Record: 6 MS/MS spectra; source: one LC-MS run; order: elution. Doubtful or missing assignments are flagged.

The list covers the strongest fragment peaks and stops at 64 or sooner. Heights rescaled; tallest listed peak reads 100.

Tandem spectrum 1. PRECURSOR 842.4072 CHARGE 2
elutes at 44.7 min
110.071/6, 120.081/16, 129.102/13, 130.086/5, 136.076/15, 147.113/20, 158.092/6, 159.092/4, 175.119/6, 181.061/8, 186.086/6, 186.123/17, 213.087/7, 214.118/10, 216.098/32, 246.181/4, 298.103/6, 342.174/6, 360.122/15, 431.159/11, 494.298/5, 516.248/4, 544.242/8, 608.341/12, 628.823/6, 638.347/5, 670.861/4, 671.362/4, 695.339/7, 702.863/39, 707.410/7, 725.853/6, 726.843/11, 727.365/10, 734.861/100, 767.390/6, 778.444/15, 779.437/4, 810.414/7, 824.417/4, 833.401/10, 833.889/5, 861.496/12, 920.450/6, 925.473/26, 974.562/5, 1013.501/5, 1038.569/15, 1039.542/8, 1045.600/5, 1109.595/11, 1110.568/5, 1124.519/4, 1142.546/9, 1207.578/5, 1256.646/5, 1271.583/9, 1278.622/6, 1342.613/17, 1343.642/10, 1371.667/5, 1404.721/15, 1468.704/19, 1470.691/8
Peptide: SQPDMAIM[Dioxidation]AVNTFVK
How sure: 0.55
Alternatives: SQPDM[Dioxidation]AIMAVNTFVK (prob. 0.35)
Too few site-determining ions to place the modification firmly.
Fragment annotation (first sequence): 734.861 is y13^2, 216.098 is b2, 147.113 is y1, 1468.704 is y13, 120.081 is imm(F), 778.444 is y7, 129.102 is y1-H2O, 608.341 is y5, 833.401 is parent-H2O^2, 707.410 is y6, 725.853 is y13-H2O^2, 628.823 is y11^2, 130.086 is y1-NH3, 494.298 is y4, 833.889 is parent-NH3^2, 1256.646 is y11, 1371.667 is y12, 246.181 is y2

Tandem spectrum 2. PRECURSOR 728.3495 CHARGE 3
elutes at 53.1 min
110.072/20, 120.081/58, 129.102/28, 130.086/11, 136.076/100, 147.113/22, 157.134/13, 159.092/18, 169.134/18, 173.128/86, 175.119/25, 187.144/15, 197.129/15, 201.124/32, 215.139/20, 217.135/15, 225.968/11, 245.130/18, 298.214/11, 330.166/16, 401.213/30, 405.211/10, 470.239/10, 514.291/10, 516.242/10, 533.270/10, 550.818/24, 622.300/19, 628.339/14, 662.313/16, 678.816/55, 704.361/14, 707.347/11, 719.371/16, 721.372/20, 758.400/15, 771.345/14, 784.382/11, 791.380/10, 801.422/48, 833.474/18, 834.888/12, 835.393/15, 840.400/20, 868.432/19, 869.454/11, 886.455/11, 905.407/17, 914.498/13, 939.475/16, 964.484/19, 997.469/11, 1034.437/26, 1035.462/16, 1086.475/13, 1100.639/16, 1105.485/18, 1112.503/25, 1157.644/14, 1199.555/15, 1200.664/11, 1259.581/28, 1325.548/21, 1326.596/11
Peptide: ITDIAPFVGYAENEEQTER selected as M+1
How sure: 0.99
Backbone bonds with an ion: 13 of 18
Residues the ladder does not order: I1-T2, I4-A5, P6-F7, N13-E14, T17-E18
Fragment annotation: 136.076 is imm(Y), 120.081 is imm(F), 1034.437 is y8, 175.119 is y1, 1325.548 is y11, 215.139 is b2, 1105.485 is y9, 905.407 is y7, 330.166 is b3, 662.313 is y5, 197.129 is b2-H2O, 187.144 is a2, 758.400 is b7, 835.393 is y14^2 M+1, 914.498 is b9, 834.888 is y14^2, 405.211 is y3, 516.242 is y4-NH3, 514.291 is b5, 533.270 is y4

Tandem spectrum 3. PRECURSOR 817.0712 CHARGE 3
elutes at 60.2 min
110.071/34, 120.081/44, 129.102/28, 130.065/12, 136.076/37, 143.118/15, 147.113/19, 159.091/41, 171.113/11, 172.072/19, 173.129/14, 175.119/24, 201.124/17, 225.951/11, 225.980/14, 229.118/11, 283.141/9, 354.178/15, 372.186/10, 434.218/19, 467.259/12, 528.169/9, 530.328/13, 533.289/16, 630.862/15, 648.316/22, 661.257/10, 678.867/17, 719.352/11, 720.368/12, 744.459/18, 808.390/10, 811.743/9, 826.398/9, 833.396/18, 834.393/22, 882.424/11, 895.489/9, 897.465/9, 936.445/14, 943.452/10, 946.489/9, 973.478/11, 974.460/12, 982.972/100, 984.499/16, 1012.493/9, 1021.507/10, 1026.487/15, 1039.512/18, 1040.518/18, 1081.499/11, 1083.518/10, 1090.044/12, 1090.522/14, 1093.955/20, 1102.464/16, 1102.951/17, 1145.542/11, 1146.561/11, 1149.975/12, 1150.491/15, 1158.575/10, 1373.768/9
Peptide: GNVTIPGQQDKDLFSETLEAMR
How sure: 0.90
Backbone bonds with an ion: 8 of 21
Specificity: one end was not made by the enzyme
Residues the ladder does not order: G1-N2, P6-L13, S15-E16, T17-M21
Fragment annotation: 982.972 is y17^2, 120.081 is imm(F), 175.119 is y1, 172.072 is b2, 833.396 is y14-NH3^2, 1039.512 is y18^2, 354.178 is b4-H2O, 936.445 is y8, 1090.044 is y19^2, 467.259 is b5-H2O, 720.368 is y6, 974.460 is y17-NH3^2, 372.186 is b4, 1083.518 is y9, 283.141 is internal PGQ

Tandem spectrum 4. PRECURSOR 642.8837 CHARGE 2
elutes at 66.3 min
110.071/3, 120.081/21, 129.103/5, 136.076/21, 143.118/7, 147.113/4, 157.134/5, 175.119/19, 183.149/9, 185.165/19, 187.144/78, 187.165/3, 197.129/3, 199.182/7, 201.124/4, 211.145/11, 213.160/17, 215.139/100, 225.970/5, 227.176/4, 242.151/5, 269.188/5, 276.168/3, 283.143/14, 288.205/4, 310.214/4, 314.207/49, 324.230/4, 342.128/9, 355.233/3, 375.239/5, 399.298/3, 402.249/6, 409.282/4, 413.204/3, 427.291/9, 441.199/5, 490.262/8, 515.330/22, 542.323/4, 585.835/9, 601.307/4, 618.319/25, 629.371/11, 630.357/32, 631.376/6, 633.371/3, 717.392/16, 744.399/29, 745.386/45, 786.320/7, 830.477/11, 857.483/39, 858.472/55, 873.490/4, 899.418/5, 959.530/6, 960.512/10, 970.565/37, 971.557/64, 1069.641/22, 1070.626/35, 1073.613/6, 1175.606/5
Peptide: TLVLLDN[Deamidated]LNIR
How sure: 0.98
Backbone bonds with an ion: 9 of 10
Organism: Scophthalmus maximus
Residues the ladder does not order: T1-L2
Fragment annotation: 215.139 is b2, 187.144 is a2, 971.557 is y8, 858.472 is y7, 314.207 is b3, 745.386 is y6, 1070.626 is y9, 630.357 is y5, 515.330 is y4, 185.165 is internal LV-CO, 175.119 is y1, 213.160 is internal LV, 427.291 is b4, 199.182 is internal LL-CO, 402.249 is y3, 288.205 is y2, 227.176 is internal LL, 409.282 is b4-H2O, 399.298 is a4, 197.129 is b2-H2O

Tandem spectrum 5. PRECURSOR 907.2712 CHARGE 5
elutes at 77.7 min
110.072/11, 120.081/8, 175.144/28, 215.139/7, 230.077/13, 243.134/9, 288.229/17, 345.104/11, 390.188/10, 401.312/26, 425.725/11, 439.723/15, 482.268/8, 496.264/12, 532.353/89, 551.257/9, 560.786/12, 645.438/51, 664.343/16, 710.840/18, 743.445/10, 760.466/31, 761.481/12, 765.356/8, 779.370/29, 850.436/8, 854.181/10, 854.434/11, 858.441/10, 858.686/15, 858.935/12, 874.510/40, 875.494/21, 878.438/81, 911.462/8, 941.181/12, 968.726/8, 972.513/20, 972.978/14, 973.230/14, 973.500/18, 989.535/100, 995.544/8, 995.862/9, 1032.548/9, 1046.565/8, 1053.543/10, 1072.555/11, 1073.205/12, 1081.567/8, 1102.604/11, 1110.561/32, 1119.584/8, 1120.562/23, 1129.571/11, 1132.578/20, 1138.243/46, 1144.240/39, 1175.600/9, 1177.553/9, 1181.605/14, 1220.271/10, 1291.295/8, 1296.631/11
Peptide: no confident match

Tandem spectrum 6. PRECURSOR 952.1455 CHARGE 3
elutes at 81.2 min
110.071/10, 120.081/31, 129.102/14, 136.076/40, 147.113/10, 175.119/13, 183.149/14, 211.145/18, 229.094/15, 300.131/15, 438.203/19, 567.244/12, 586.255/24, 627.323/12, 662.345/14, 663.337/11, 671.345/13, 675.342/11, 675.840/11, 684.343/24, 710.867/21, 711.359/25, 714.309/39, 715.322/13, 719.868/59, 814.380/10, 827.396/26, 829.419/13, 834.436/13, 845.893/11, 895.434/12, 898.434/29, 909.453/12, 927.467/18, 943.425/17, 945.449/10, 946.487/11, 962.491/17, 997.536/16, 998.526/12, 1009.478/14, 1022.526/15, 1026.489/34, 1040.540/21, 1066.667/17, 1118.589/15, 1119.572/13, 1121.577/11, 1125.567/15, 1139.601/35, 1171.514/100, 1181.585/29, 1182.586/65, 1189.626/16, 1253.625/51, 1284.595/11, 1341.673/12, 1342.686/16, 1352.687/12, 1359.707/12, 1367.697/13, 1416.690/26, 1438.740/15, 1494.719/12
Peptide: EQN[Deamidated]GRLDILVNNAYAGVQAIFESM[Oxidation]GK
How sure: 0.90
Backbone bonds with an ion: 17 of 25
Residues the ladder does not order: E1-R5, L6-D7, Y14-A15, S23-G25
Fragment annotation: 1182.586 is y11, 719.868 is b13^2, 1253.625 is b11, 136.076 is imm(Y), 714.309 is y6, 1139.601 is b10, 1026.489 is y9, 120.081 is imm(F), 898.434 is y8, 1416.690 is y13, 827.396 is y7, 711.359 is b13-NH3^2, 586.255 is b5, 684.343 is b12^2, 710.867 is b13-H2O^2, 1040.540 is b9, 438.203 is y4, 927.467 is b8, 962.491 is y9-CH4SO, 1189.626 is y12-CH4SO, 1118.589 is y11-CH4SO, 300.131 is internal NNA, 1438.740 is b13, 1022.526 is b9-H2O, 229.094 is internal NN, 1125.567 is y10, 129.102 is y1-H2O, 1009.478 is y9-NH3, 834.436 is y8-CH4SO, 1367.697 is b12, 909.453 is b8-H2O, 567.244 is y5, 1352.687 is y13-CH4SO, 627.323 is b11^2, 675.840 is b12-NH3^2, 675.342 is b12-H2O^2, 1121.577 is b10-H2O, 814.380 is b7, 147.113 is y1

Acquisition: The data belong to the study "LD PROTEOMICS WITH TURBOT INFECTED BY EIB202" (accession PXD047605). Species sampled: Scophthalmus maximus. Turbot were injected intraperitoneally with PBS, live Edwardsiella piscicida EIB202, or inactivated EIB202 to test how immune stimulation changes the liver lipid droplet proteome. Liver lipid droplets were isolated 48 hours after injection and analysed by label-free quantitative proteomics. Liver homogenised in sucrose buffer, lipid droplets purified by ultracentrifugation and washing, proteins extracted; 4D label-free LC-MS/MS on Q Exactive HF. Conditions of this sample: material: liver lipid droplets; time: 48 hours post-injection; treatment: PBS injection (control). Digestion enzyme: trypsin. Run on Q Exactive HF, fragmented with HCD.